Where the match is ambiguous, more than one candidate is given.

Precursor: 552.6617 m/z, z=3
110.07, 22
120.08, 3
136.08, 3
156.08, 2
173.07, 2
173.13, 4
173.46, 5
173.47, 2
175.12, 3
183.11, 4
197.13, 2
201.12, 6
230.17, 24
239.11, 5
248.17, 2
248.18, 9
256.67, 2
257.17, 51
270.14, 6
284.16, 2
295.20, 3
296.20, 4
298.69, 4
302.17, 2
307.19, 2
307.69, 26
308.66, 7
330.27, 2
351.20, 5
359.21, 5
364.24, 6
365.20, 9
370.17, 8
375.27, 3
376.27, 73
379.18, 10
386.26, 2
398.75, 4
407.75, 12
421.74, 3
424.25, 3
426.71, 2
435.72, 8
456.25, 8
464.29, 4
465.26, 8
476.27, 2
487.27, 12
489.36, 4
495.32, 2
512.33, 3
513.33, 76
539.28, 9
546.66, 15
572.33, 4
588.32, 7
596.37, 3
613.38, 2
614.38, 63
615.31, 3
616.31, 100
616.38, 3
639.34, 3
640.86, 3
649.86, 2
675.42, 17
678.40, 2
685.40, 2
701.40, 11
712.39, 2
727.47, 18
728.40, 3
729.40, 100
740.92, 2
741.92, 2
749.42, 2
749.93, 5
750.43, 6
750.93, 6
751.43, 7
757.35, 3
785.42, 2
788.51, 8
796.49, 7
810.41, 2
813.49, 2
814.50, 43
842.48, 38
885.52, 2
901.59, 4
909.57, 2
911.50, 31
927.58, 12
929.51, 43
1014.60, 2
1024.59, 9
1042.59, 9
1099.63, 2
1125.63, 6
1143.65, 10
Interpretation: [TMT6plex]-EQEIISLTHK[TMT6plex] (prob. 99%)
Share of listed intensity explained: 78%; Cleavages seen: 9 of 9; Protein: Putative tropomyosin protein (CTHT_0027890, G0S7E8); Position in protein: 40-49; Species: Chaetomium thermophilum; Observed mass: 1654.963 Da
Peak assignments: 110.07 -> immonium H | 173.13 -> internal IS-CO | 183.11 -> internal IS-H2O | 201.12 -> internal IS | 230.17 -> cleaved tag | 239.11 -> internal TH | 257.17 -> y2^2 | 284.16 -> internal SLT-H2O | 298.69 -> y3-H2O^2 | 302.17 -> internal SLT | 307.69 -> y3^2 | 359.21 -> b1 | 364.24 -> y4^2 | 376.27 -> y1 | 398.75 -> y5-H2O^2 | 407.75 -> y5^2 | 464.29 -> y6^2 | 487.27 -> b2 | 495.32 -> y2-H2O | 513.33 -> y2 | 546.66 -> prec-H2O^3 | 588.32 -> a3 | 596.37 -> y3-H2O | 614.38 -> y3 | 616.31 -> b3 | 640.86 -> b9^2 | 701.40 -> a4 | 727.47 -> y4 | 729.40 -> b4 | 796.49 -> y5-H2O | 814.50 -> y5 | 842.48 -> b5 | 909.57 -> y6-H2O | 911.50 -> b6-H2O | 927.58 -> y6 | 929.51 -> b6 | 1014.60 -> a7 | 1024.59 -> b7-H2O | 1042.59 -> b7 | 1125.63 -> b8-H2O | 1143.65 -> b8

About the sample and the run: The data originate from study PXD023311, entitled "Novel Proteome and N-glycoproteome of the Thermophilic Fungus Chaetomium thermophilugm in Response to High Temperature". The biological material was derived from Thermochaetoides thermophila. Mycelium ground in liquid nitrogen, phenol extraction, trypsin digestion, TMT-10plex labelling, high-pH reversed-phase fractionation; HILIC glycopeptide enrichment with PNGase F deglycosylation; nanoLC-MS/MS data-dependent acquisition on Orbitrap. Sample details: strain: CGMCC 3.17990; material: mycelium; medium: CCM medium; time: 3 days growth; temperature: 30, 50 and 55 °C mixed in one TMT set; fraction: 18. Protease used: trypsin. The peptide ions were fragmented by HCD; the mass spectrometer was Q Exactive Plus.